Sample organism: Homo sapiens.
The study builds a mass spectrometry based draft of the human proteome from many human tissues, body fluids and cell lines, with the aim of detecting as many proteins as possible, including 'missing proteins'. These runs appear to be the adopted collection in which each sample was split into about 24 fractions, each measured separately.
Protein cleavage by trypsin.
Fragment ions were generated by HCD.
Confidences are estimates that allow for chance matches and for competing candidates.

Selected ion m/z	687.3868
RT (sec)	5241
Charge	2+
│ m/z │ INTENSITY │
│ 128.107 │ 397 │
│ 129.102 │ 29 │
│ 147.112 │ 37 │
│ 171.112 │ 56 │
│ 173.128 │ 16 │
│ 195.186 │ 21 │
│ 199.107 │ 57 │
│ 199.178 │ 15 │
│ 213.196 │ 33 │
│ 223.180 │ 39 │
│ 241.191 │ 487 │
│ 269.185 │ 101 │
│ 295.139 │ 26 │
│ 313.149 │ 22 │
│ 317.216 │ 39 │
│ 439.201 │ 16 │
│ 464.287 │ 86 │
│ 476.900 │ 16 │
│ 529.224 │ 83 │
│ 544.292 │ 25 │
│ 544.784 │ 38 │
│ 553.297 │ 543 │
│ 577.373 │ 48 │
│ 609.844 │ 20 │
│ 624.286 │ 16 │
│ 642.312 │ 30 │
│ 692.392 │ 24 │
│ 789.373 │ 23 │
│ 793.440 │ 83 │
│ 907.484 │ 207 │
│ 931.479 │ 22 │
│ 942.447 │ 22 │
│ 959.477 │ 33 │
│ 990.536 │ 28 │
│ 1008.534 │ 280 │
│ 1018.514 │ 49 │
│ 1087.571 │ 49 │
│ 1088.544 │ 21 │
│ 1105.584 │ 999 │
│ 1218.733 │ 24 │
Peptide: [Acetyl]-LLPTNTDIFGLK - 0.99
Explained intensity: 92%; Protein: BPI fold-containing family A member 2 (BPIFA2, Q96DR5); Organism: Homo sapiens; Neutral mass: 1372.759 Da; Order not shown by the fragments: G10-L11
Fragment ions:
| m/z | ion |
|---|---|
| 147.11 | y1 |
| 317.22 | y3 |
| 464.29 | y4 |
| 577.37 | y5 |
| 692.39 | y6 |
| 793.44 | y7 |
| 907.48 | y8 |
| 1008.53 | y9 |
| 1105.58 | y10 |
| 553.30 | y10²⁺ |
| 609.84 | y11²⁺ |
| 269.19 | b2 |
| 129.10 | y1-H2O |
| 990.54 | y9-H2O |
| 1087.57 | y10-H2O |
| 1088.54 | y10-NH3 |
| 544.29 | y10-H2O²⁺ |
| 544.78 | y10-NH3²⁺ |
| 128.11 | a1 |
| 241.19 | a2 |
| 171.11 | internal GL |
| 199.11 | internal PT |
| 295.14 | internal PTN-H2O |
| 313.15 | internal PTN |
| 529.22 | internal PTNTD |
| 642.31 | internal PTNTDI |